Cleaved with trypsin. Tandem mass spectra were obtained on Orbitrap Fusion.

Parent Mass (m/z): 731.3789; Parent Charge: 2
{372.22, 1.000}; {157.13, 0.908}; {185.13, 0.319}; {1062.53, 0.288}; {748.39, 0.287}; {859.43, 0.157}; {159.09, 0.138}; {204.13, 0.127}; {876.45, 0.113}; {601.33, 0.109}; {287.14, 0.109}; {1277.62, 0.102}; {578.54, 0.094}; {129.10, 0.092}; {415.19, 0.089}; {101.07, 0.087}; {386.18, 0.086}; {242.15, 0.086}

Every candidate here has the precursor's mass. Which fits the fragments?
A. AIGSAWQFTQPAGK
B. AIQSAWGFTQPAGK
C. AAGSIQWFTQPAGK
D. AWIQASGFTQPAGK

A; AIGSAWQFTQPAGK. Matched ions (b and y): 9 for A, 7 for B, 6 for C and 4 for D.

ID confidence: very strong
Fragment assignments: 101.07: Q immonium | 129.10: y1-H2O | 157.13: a2 | 159.09: W immonium | 185.13: b2 | 204.13: y2 | 242.15: b3 | 372.22: y4 | 386.18: internal AWQ | 601.33: y6 | 748.39: y7 | 859.43: y8-NH3 | 876.45: y8 | 1062.53: y9 | 1277.62: y12